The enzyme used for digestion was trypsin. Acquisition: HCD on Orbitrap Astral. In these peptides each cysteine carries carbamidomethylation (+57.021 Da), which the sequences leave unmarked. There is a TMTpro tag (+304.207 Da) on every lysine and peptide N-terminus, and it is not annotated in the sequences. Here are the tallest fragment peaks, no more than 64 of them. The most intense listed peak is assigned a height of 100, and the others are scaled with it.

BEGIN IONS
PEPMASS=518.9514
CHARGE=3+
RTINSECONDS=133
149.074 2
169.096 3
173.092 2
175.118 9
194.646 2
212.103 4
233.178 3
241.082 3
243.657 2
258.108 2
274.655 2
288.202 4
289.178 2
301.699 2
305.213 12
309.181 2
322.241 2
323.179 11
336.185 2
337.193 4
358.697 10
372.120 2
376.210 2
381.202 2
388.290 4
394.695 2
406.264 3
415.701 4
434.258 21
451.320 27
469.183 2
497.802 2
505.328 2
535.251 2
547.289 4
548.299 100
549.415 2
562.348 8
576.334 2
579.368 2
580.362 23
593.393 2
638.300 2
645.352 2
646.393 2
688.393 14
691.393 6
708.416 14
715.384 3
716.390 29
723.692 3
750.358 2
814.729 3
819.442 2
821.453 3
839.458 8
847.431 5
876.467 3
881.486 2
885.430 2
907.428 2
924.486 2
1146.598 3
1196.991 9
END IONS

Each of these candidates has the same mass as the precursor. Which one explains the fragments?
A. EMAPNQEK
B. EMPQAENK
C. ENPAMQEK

Final answer: C, ENPAMQEK. The b and y ion matches total 5 for A, 2 for B and 9 for C.

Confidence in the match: almost certain
Peak labels: {"y1": 451.320, "y2": 580.362, "y3": 708.416, "y4": 839.458, "b1": 434.258, "b2": 548.299, "b3": 645.352, "b4": 716.390, "b5": 847.431, "y2-H2O": 562.348, "y3-NH3": 691.393, "y4-H2O": 821.453, "a1": 406.264, "a4": 688.393, "int. PA": 169.096, "int. NP": 212.103, "int. QE": 258.108, "cleaved tag": 305.213}